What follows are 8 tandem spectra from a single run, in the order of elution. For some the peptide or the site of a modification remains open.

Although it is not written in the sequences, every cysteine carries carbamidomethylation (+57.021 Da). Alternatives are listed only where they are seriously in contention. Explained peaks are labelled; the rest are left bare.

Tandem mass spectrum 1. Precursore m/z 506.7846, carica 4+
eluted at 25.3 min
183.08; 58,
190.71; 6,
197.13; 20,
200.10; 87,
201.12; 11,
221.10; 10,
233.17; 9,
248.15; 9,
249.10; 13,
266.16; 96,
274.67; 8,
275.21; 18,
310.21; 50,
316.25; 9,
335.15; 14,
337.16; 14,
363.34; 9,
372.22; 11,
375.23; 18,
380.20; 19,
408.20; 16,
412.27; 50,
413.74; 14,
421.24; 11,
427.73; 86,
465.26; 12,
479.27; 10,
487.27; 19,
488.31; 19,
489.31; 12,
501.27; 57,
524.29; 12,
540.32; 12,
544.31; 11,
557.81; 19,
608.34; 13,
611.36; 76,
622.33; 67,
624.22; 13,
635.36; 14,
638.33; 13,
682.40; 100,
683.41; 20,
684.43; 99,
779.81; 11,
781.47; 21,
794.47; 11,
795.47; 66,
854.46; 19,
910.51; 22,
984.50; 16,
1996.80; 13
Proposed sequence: unknown

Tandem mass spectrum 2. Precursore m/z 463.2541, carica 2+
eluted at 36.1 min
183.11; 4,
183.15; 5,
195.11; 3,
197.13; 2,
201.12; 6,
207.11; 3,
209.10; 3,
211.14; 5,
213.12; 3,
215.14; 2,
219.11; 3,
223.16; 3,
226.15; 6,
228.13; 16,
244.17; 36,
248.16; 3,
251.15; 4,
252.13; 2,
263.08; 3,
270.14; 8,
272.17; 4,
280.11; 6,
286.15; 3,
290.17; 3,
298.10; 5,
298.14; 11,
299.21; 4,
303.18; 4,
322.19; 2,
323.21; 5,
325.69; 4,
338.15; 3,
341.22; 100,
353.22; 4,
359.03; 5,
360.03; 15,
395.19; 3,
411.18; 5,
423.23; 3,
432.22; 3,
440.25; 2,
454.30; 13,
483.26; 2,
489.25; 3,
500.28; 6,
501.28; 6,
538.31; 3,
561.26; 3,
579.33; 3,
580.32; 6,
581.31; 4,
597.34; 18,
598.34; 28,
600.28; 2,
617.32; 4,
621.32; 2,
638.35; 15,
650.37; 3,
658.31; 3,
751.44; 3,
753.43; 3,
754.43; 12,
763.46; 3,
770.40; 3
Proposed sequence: none found

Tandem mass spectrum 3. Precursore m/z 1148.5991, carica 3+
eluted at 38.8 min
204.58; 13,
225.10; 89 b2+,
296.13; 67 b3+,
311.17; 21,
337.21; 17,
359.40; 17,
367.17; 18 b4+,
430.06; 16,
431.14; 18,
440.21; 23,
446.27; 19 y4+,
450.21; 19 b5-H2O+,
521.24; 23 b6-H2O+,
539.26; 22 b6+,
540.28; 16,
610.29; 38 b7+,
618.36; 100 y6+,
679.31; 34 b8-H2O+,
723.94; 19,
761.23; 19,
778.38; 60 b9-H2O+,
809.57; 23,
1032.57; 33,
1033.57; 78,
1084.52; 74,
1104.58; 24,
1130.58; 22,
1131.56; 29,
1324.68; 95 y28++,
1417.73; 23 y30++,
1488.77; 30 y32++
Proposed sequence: SHAATAASVPAAAPPTADRPSTAPAATTAVDTAGITR (90%)
Elemental formula: C145H239N45O52
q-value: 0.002
From protein: Uncharacterized protein (LMXM_04_1180, E9AK99)
Residues: 1758-1794
Organism: Leishmania mexicana

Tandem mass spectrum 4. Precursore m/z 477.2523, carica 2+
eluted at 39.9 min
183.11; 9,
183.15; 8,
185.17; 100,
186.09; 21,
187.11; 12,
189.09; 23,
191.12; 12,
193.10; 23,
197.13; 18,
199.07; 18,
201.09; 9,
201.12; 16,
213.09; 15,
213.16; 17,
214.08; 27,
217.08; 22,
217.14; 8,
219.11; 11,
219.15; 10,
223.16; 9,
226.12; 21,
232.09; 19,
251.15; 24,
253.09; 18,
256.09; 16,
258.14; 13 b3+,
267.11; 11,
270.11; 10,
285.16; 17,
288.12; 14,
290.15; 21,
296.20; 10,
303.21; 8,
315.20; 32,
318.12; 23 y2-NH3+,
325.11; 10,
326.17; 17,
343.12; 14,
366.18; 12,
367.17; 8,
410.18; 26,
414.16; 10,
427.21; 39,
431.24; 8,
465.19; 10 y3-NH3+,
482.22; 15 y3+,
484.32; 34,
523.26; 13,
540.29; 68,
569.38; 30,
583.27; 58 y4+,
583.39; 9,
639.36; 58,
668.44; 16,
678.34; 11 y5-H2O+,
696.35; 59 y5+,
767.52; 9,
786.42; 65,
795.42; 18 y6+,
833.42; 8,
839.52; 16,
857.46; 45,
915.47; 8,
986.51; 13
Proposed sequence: SAVLTFCR (75%); alternatively something else (25%)

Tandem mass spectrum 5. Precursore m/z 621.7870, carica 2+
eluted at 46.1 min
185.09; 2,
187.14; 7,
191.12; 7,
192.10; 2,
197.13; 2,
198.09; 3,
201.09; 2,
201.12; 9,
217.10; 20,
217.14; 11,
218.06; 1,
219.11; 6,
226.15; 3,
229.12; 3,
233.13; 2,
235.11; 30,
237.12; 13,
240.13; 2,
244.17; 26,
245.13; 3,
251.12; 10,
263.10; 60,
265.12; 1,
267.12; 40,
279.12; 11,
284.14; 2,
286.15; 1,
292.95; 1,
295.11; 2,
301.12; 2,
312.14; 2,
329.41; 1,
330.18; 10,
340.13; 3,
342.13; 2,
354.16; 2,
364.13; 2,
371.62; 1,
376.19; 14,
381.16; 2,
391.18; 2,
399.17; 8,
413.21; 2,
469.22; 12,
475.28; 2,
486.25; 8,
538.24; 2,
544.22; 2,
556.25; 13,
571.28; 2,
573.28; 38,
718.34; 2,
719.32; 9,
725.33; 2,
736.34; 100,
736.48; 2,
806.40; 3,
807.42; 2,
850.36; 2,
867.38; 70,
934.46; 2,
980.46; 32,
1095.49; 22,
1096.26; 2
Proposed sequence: none found

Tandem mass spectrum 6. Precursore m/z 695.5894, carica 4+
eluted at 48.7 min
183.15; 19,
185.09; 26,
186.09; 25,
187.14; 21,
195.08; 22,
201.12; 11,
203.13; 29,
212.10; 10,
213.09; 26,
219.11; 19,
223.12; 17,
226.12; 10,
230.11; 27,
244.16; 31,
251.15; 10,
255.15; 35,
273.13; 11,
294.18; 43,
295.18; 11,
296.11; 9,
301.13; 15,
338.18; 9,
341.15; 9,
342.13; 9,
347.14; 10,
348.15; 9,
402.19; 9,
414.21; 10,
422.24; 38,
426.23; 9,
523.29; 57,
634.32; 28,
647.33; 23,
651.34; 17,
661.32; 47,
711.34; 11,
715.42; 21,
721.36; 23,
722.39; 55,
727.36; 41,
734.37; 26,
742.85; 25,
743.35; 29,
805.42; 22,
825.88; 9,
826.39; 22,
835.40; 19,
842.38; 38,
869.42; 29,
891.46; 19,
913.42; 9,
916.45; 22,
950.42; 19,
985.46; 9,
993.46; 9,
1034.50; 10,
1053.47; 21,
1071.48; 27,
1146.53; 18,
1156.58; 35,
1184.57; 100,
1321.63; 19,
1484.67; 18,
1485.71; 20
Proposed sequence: unassigned

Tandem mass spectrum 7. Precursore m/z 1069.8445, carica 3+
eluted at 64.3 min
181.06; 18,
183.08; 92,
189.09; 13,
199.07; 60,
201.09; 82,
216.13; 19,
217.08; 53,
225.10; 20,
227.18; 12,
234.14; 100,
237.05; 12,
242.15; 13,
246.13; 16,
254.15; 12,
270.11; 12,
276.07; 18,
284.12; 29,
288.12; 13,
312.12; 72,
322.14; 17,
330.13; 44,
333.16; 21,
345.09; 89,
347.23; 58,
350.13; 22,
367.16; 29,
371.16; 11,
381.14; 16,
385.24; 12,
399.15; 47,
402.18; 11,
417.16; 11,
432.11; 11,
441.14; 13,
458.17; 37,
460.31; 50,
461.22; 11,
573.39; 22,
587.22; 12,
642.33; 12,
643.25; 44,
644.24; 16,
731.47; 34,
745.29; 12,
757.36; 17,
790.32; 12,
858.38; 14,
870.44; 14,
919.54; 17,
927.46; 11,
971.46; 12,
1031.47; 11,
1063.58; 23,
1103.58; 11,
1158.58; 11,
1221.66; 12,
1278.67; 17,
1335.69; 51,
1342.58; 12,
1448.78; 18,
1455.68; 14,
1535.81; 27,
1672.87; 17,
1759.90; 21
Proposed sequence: none found

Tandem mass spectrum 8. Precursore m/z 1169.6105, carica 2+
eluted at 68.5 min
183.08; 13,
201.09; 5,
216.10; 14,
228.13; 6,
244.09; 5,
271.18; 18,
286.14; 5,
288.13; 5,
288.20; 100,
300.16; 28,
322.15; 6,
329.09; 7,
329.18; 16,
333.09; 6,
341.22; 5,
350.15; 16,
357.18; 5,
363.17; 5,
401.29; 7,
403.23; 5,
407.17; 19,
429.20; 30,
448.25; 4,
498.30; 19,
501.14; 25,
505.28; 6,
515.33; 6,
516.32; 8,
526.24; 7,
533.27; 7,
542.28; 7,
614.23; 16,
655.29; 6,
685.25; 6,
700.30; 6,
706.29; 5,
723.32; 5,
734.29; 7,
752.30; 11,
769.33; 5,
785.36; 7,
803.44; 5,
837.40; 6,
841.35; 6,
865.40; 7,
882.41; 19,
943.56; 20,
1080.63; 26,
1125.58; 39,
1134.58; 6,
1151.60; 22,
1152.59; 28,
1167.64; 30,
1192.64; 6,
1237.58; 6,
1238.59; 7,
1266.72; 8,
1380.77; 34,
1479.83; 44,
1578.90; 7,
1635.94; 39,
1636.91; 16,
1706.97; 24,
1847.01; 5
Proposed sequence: not identified

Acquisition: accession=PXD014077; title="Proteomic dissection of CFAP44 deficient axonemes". Sample source (organism): Leishmania mexicana MHOM/GT/2001/U1103. Sample details: strain: MHOM/GT/2001/U1103 Cas9 T7; material: flagellar skeletons (axonemes) of promastigotes; genotype: parental (Cas9 T7); extract: detergent- and salt-insoluble flagellar skeleton fraction. Digest: trypsin. The spectra come from Q Exactive, and fragmentation was by HCD.